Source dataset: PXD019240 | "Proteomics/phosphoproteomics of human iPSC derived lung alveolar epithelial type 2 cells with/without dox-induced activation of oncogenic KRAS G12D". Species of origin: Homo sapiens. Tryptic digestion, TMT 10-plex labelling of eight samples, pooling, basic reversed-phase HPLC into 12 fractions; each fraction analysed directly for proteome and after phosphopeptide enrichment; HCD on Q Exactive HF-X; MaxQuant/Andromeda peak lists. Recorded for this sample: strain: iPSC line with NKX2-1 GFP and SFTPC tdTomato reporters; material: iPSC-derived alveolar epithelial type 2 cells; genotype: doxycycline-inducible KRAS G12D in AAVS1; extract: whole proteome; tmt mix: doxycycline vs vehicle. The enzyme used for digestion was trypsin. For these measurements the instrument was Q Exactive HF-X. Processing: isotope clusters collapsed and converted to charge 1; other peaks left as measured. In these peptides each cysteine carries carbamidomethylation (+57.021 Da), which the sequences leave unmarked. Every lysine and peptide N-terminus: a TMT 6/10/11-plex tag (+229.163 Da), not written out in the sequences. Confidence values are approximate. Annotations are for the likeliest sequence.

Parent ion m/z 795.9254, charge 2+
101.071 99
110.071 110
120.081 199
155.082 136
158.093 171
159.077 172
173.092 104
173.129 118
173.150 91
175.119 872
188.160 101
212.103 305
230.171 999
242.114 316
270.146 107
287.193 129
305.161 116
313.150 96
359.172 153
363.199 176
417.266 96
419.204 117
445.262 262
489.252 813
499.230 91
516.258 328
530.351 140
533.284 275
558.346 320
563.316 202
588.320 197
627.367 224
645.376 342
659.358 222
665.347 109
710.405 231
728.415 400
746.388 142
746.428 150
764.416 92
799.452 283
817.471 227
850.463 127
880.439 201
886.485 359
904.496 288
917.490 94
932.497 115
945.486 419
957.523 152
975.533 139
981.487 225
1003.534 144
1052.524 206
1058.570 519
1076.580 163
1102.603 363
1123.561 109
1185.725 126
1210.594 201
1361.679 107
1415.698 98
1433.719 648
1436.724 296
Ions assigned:
175.119,y1+
533.284,y4+
932.497,y8+
1003.534,y9+
1102.603,y10+
287.193,b1+
489.252,b3+
588.320,b4+
659.358,b5+
746.388,b6+
945.486,b8+
1058.570,b9+
158.093,y1-NH3+
305.161,y2-NH3+
419.204,y3-NH3+
516.258,y4-NH3+
917.490,a8+
359.172,internal-PNF
101.071,imm. Q
120.081,imm. F
230.171,whole tag
Proposed sequence: GSDVASAQLPNFR, 0.99
Mods: only the fixed ones
Molecular formula: C66[13C]4H112N19[15N]O22
Precursor error: -0.1 ppm
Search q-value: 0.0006
Protein match: 28S rRNA (uridine-N(3))-methyltransferase (SPOUT1, Q5T280)
Position in protein: 293-305
Measured neutral mass: 1589.836 Da
Order not shown by the fragments: S2-D3, A7-Q8, P10-F12